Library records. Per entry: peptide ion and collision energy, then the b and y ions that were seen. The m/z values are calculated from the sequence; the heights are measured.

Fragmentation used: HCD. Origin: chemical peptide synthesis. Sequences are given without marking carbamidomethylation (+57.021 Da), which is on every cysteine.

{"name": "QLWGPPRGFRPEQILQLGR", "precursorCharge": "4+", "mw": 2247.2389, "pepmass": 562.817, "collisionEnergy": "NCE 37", "ions": [[888.489, 3, "b15²⁺"], [831.947, 6, "b14²⁺"], [707.402, 22, "y12²⁺"], [707.401, 22, "y18³⁺"], [699.451, 5, "y6"], [669.706, 100, "y17³⁺"], [607.680, 85, "y16³⁺"], [588.672, 21, "y15³⁺"], [586.367, 11, "y5"], [473.283, 10, "y4"], [345.224, 4, "y3"], [242.150, 6, "b2"], [175.119, 22, "y1"]]}

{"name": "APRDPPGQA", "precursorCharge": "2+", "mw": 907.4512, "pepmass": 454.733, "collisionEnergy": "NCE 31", "ions": [[837.421, 6, "y8"], [819.411, 8, "b8"], [740.369, 6, "y7"], [691.352, 93, "b7"], [537.278, 100, "b5"], [469.241, 11, "y5"], [440.225, 86, "b4"], [410.209, 12, "b8²⁺"], [372.188, 6, "y4"], [346.180, 13, "b7²⁺"], [325.198, 8, "b3"], [317.669, 16, "b6²⁺"], [269.143, 42, "b5²⁺"], [220.616, 17, "b4²⁺"], [218.114, 6, "y2"]]}

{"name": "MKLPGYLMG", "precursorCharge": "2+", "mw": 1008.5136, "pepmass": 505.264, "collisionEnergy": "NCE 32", "ions": [[878.480, 10, "y8"], [803.448, 84, "b7"], [750.385, 10, "y7"], [690.364, 92, "b6"], [637.301, 24, "y6"], [527.301, 5, "b5"], [470.280, 2, "b4"], [402.228, 6, "b7²⁺"], [373.227, 41, "b3"], [345.686, 2, "b6²⁺"], [320.164, 6, "y3"], [260.143, 25, "b2"], [207.080, 100, "y2"]]}

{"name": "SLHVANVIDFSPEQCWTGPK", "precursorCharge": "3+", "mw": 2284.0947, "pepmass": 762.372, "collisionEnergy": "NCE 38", "ions": [[1189.531, 9, "y10"], [1102.499, 47, "y9"], [1005.446, 25, "y8"], [949.510, 36, "b9"], [876.403, 23, "y7"], [834.483, 10, "b8"], [748.345, 34, "y6"], [721.399, 77, "b7"], [622.331, 61, "b6"], [588.314, 30, "y5"], [551.753, 23, "y9²⁺"], [508.288, 30, "b5"], [437.251, 48, "b4"], [402.235, 51, "y4"], [361.203, 7, "b7²⁺"], [338.182, 100, "b3"], [301.187, 40, "y3"], [244.166, 34, "y2"], [201.123, 24, "b2"], [147.113, 29, "y1"]]}

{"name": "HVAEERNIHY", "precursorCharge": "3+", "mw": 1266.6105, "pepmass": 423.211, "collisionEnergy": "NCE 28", "ions": [[1031.490, 1, "y8"], [960.453, 2, "y7"], [949.485, 14, "b8"], [836.401, 4, "b7"], [831.411, 1, "y6"], [702.368, 1, "y5"], [565.783, 54, "y9²⁺"], [546.267, 2, "y4"], [543.776, 37, "b9²⁺"], [516.249, 64, "y8²⁺"], [480.730, 2, "y7²⁺"], [475.246, 100, "b8²⁺"], [437.214, 21, "b4"], [432.224, 2, "y3"], [418.704, 39, "b7²⁺"], [416.209, 48, "y6²⁺"], [361.683, 2, "b6²⁺"], [351.688, 6, "y5²⁺"], [319.140, 22, "y2"], [308.172, 4, "b3"], [237.135, 42, "b2"], [182.081, 32, "y1"]]}

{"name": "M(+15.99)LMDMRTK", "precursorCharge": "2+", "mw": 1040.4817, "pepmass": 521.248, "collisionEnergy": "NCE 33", "ions": [[894.454, 22, "y7"], [781.370, 100, "y6"], [650.329, 50, "y5"], [535.302, 69, "y4"], [507.194, 4, "b4"], [447.730, 9, "y7²⁺"], [404.262, 7, "y3"], [392.167, 11, "b3"], [391.188, 8, "y6²⁺"], [261.127, 31, "b2"], [248.160, 5, "y2"], [147.113, 45, "y1"]]}

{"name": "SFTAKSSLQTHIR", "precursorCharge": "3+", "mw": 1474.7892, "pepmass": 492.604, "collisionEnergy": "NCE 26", "ions": [[1069.611, 1, "y9"], [950.494, 1, "b9"], [941.516, 10, "y8"], [854.484, 4, "y7"], [822.436, 5, "b8"], [767.452, 2, "y6"], [709.352, 3, "b7"], [694.886, 5, "y12²⁺"], [654.368, 12, "y5"], [621.352, 100, "y11²⁺"], [594.804, 2, "b11²⁺"], [570.828, 23, "y10²⁺"], [535.309, 18, "y9²⁺"], [526.310, 24, "y4"], [475.751, 1, "b9²⁺"], [471.262, 7, "y8²⁺"], [427.746, 1, "y7²⁺"], [425.262, 9, "y3"], [411.721, 1, "b8²⁺"], [384.230, 1, "y6²⁺"], [336.155, 5, "b3"], [327.688, 2, "y5²⁺"], [288.203, 4, "y2"], [263.658, 5, "y4²⁺"], [235.108, 21, "b2"], [213.135, 2, "y3²⁺"], [175.119, 5, "y1"]]}

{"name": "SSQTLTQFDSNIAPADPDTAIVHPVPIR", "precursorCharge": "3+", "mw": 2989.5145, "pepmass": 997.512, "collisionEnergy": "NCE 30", "ions": [[1668.907, 13, "y16"], [1597.870, 51, "y15"], [1429.780, 8, "y13"], [1322.622, 5, "b12"], [1314.753, 76, "y12"], [1237.637, 6, "y23²⁺"], [1102.673, 13, "y10"], [1001.625, 8, "y9"], [930.588, 15, "y8"], [893.436, 11, "b8"], [834.957, 44, "y16²⁺"], [817.504, 31, "y7"], [799.438, 79, "y15²⁺"], [746.368, 5, "b7"], [718.436, 55, "y6"], [715.394, 11, "y13²⁺"], [657.880, 59, "y12²⁺"], [618.309, 14, "b6"], [581.377, 100, "y5"], [551.840, 11, "y10²⁺"], [517.262, 17, "b5"], [404.178, 39, "b4"], [385.256, 32, "y3"], [359.722, 8, "y6²⁺"], [303.130, 11, "b3"], [175.119, 21, "y1"], [175.071, 4, "b2"]]}

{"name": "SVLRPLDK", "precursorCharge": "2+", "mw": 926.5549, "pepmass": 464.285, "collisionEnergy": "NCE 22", "ions": [[781.457, 100, "b7"], [741.462, 100, "y6"], [666.430, 24, "b6"], [628.378, 20, "y5"], [472.277, 30, "y4"], [456.293, 34, "b4"], [420.769, 11, "y7²⁺"], [391.232, 3, "b7²⁺"], [375.224, 2, "y3"], [371.235, 29, "y6²⁺"], [300.192, 5, "b3"], [262.140, 25, "y2"], [187.108, 59, "b2"], [147.113, 69, "y1"]]}

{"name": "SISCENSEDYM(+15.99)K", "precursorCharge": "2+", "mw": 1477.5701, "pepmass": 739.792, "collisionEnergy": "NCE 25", "ions": [[1332.472, 2, "b11"], [1278.461, 88, "y10"], [1191.429, 23, "y9"], [1185.436, 1, "b10"], [1031.399, 39, "y8"], [1022.373, 3, "b9"], [907.346, 1, "b8"], [902.356, 38, "y7"], [788.313, 25, "y6"], [778.304, 2, "b7"], [701.281, 15, "y5"], [696.276, 5, "y11²⁺"], [691.272, 3, "b6"], [639.734, 100, "y10²⁺"], [596.218, 25, "y9²⁺"], [577.229, 6, "b5"], [572.238, 19, "y4"], [516.203, 1, "y8²⁺"], [457.212, 17, "y3"], [448.186, 3, "b4"], [294.148, 15, "y2"], [288.155, 16, "b3"], [201.123, 53, "b2"], [147.113, 10, "y1"]]}

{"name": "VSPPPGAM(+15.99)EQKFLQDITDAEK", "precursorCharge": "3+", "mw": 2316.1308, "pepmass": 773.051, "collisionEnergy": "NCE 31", "ions": [[1179.589, 47, "y10"], [1032.521, 44, "y9"], [1021.499, 47, "b19²⁺"], [1017.496, 100, "y18²⁺"], [985.980, 36, "b18²⁺"], [968.970, 76, "y17²⁺"], [920.443, 38, "y16²⁺"], [919.437, 50, "y8"], [856.414, 45, "y14²⁺"], [821.401, 12, "b15²⁺"], [791.378, 48, "y7"], [763.887, 59, "b14²⁺"], [718.375, 21, "y12²⁺"], [676.351, 33, "y6"], [590.298, 14, "y10²⁺"], [563.267, 43, "y5"], [462.219, 15, "y4"], [347.193, 34, "y3"], [284.160, 20, "b3"], [187.108, 32, "b2"], [147.113, 98, "y1"]]}